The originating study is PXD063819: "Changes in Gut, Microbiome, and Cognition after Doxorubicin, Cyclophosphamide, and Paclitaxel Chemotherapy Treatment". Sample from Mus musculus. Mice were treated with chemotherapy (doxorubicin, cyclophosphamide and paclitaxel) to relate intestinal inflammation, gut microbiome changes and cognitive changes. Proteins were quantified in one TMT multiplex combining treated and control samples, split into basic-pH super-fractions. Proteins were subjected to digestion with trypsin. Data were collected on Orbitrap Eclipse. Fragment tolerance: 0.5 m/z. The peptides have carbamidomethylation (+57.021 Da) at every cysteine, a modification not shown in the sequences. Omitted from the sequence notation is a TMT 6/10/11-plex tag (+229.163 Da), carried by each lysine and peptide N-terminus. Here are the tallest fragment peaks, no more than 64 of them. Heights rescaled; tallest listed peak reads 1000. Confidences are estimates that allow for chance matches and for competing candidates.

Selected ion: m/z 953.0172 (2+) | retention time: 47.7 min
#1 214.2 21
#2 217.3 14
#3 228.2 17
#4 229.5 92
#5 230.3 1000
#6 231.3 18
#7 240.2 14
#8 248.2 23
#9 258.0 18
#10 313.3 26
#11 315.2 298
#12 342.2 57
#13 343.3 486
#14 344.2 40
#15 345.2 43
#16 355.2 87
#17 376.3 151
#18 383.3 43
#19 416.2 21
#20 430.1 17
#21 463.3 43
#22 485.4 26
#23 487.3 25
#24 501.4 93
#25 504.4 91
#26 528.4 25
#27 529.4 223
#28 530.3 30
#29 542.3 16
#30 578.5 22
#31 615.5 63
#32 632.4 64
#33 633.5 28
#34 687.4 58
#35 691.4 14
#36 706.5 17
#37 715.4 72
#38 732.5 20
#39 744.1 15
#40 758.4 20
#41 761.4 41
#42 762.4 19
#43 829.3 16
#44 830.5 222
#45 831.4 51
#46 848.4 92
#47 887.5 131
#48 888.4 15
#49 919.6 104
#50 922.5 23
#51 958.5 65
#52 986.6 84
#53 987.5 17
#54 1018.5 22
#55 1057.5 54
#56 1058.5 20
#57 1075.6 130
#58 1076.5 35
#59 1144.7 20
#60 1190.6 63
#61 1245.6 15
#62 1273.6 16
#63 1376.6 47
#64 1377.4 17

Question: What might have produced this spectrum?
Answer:
* LWWDGVASEQQK (confidence 0.99)

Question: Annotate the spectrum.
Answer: 376.3 -> y1, 504.4 -> y2, 632.4 -> y3, 761.4 -> y4, 848.4 -> y5, 919.6 -> y6, 1018.5 -> y7, 1075.6 -> y8, 1190.6 -> y9, 1376.6 -> y10, 343.3 -> b1, 529.4 -> b2, 715.4 -> b3, 830.5 -> b4, 887.5 -> b5, 986.6 -> b6, 1057.5 -> b7, 1273.6 -> b9, 487.3 -> y2-NH3, 615.5 -> y3-NH3, 315.2 -> a1, 501.4 -> a2, 687.4 -> a3, 958.5 -> a6, 530.3 -> b2 isotope, 633.5 -> y3 isotope, 762.4 -> y4 isotope, 888.4 -> b5 isotope, 987.5 -> b6 isotope, 1076.5 -> y8 isotope, 1377.4 -> y10 isotope

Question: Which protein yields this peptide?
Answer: Epididymis-specific alpha-mannosidase (Man2b2, O54782), residues 82 to 93.

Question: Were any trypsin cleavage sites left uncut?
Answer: There are none.

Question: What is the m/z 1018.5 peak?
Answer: Ion y7 is the peak at m/z 1018.5: the last 7 residues (VASEQQK), charge 1+.

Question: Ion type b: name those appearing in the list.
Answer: b1, b2, b3, b4, b5, b6, b7 and b9.